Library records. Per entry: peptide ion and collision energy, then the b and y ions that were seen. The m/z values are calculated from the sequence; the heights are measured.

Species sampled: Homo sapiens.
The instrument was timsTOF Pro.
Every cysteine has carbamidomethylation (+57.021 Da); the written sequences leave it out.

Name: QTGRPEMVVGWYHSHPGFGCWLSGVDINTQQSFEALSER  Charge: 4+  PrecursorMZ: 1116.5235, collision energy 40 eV
1461.6774 <100> [y_26^2]
1413.6550 <58> [b_25^2]
1409.6655 <21> [y_12]
1295.6227 <63> [y_11]
1292.0941 <41> [b_22^2]
1194.5750 <53> [y_10]
1170.5499 <77> [y_20^2]
1066.5164 <62> [y_9]
998.5088 <51> [b_9]
940.9529 <64> [y_17^2]
938.4578 <57> [y_8]
851.4258 <49> [y_7]
771.3695 <65> [b_13^2]
761.8784 <47> [y_13^2]
705.3364 <23> [y_12^2]
704.3574 <49> [y_6]
648.3149 <65> [y_11^2]
575.3148 <50> [y_5]
504.2776 <69> [y_4]
391.1936 <91> [y_3]

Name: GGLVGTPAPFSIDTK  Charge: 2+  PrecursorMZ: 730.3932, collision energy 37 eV
1232.6521 <29> [y_12]
1133.5837 <100> [y_11]
1076.5623 <53> [y_10]
975.5146 <96> [y_9]
878.4618 <86> [y_8]
807.4247 <63> [y_7]
710.3719 <58> [y_6]
563.3035 <43> [y_5]
485.2718 <8> [b_6]
476.2715 <44> [y_4]
384.2242 <55> [b_5]
327.2027 <64> [b_4]

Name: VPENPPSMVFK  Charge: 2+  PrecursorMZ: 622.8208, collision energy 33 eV
1145.5659 <16> [y_10]
1098.5288 <6> [b_10]
1048.5132 <16> [y_9]
951.4604 <14> [b_9]
919.4706 <29> [y_8]
852.3920 <25> [b_8]
805.4277 <100> [y_7]
721.3515 <20> [b_7]
708.3749 <32> [y_6]
611.3221 <15> [y_5]
537.2667 <13> [b_5]
524.2901 <11> [y_4]
440.2140 <15> [b_4]
393.2496 <17> [y_3]
326.1711 <9> [b_3]
294.1812 <11> [y_2]